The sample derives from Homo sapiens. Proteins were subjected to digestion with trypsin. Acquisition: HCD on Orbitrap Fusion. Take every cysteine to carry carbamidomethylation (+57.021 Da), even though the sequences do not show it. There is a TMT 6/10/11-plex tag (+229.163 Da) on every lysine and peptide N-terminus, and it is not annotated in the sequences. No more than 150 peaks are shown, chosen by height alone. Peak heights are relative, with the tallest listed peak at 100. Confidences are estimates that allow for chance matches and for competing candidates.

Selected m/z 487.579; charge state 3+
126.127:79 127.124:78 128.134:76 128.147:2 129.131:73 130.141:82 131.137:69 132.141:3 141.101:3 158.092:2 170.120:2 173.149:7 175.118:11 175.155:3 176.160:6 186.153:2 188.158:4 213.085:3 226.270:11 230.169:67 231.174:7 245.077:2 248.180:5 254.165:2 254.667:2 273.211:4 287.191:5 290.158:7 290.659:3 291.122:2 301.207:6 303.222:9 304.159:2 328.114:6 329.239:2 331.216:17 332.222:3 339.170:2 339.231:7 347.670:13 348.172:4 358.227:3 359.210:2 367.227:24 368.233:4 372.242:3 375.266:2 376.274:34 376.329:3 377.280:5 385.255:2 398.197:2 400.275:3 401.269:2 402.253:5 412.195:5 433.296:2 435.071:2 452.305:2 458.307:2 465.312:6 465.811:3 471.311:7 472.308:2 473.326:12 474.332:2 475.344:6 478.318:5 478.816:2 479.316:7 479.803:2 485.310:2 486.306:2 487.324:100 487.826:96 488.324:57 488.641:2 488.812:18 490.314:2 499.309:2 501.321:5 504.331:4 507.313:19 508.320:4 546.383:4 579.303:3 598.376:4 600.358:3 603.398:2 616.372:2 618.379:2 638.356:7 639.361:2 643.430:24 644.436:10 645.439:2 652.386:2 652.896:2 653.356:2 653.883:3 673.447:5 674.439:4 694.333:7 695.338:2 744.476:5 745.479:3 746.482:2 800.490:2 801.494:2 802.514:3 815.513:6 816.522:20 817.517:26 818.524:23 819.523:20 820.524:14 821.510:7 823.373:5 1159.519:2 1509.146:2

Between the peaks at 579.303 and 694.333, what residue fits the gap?
The gap is 115.030, which matches aspartate (D), residue mass 115.027.

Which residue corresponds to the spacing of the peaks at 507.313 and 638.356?
Peak-to-peak difference 131.043; matches methionine (M), residue mass 131.040.

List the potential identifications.
HPDDEMMK
Confidence: very strong

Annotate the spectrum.
reporter ion: 126.127
reporter ion: 127.124
reporter ion: 128.134
reporter ion: 129.131
reporter ion: 130.141
reporter ion: 131.137
reporter ion isotope: 132.141
intact tag: 230.169
intact tag isotope: 231.174
y2(2+): 254.165
b3(2+): 290.158
b3(2+) isotope: 290.659
internal-PDD: 328.114
a1: 339.231
b4(2+): 347.670
b4(2+) isotope: 348.172
b1: 367.227
b1 isotope: 368.233
y1: 376.274
y1 isotope: 377.280
b5(2+): 412.195
y2: 507.313
y2 isotope: 508.320
b3: 579.303
y3: 638.356
y3 isotope: 639.361
b4: 694.333
b4 isotope: 695.338
b5: 823.373

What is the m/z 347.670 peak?
m/z 347.670 is b4(2+): the first 4 residues (HPDD), charge 2+.

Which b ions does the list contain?
b1, b3, b4 and b5.